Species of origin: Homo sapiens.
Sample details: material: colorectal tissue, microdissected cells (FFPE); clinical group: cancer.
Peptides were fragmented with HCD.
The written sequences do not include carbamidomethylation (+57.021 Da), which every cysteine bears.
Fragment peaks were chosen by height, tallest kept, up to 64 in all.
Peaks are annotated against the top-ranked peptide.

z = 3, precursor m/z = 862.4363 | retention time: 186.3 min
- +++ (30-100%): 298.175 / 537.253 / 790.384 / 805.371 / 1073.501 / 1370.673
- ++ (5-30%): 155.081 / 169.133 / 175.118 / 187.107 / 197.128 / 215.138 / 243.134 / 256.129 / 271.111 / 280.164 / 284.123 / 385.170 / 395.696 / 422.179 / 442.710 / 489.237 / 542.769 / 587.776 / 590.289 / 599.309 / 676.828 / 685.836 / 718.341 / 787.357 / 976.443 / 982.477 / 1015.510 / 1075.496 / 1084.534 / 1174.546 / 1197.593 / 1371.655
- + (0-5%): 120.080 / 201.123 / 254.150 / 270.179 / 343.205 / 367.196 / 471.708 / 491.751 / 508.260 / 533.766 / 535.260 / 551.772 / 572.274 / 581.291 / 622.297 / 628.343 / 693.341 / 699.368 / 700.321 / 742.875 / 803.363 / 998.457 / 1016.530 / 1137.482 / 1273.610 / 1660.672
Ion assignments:
1073.501,y10+
790.384,y7+
298.175,internal-PLS
537.253,y10++
805.371,b7+
1370.673,y13+
587.776,y11++
685.836,y13++
197.128,internal-PV
280.164,internal-PLS-H2O
284.123,internal-PGE
787.357,b7-H2O+
1174.546,y11+
169.133,internal-PV-CO
1084.534,b10-H2O+
976.443,y9+
395.696,y7++
422.179,y3+
175.118,y1+
676.828,y13-H2O++
155.081,internal-PG
1015.510,b9+
385.170,internal-TPGE
256.129,internal-TPG
622.297,y5+
201.123,a2+
581.291,internal-PVTPGE
1273.610,y12+
535.260,y4+
Candidates, best first:
* DIVM[Oxidation]TQTPLSLPVTPGEPASISCR [confident, 99%]
Mods: oxidation on M4
Formula: C110H185N29O38S2
Mass error: -0.2 ppm
Matched intensity: 73%
Bond coverage: 12 of 23
Neutral mass: 2584.287 Da